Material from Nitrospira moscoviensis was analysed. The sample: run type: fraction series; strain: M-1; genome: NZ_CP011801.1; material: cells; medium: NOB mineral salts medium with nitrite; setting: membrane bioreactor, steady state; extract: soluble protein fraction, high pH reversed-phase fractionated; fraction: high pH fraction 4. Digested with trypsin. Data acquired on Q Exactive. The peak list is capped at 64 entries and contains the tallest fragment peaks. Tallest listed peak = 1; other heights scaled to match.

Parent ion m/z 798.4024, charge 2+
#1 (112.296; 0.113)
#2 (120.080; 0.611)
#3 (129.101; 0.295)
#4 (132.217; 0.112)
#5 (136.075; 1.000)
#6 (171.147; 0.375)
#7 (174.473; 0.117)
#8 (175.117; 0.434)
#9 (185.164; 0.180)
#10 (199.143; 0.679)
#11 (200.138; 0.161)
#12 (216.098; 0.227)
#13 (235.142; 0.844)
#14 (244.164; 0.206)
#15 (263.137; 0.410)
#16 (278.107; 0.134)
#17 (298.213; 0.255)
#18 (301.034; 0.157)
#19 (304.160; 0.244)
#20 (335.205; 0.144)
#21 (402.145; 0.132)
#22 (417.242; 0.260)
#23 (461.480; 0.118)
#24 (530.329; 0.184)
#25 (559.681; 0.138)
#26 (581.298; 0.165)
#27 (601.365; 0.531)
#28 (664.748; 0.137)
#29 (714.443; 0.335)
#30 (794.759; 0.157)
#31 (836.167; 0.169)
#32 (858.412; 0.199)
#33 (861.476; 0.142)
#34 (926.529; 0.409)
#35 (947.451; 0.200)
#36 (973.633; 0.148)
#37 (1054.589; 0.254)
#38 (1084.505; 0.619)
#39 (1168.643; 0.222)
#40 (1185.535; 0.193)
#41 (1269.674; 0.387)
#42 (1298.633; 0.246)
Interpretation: YVTNQEM[Oxidation]IALIER - secure
PTMs: oxidation on M7 | Chemical formula: C69H114N18O23S | Monoisotopic mass: 1594.8025 Da | Error: -7.7 ppm
Peaks accounted for: Y immonium 136.075; a2 235.142; y5 601.365; y1 175.117; b2 263.137; y8-CH4SO 926.529; y11-CH4SO 1269.674; y6 714.443; y3 417.242; internal IAL 298.213; y2 304.160; y4 530.329; y7 861.476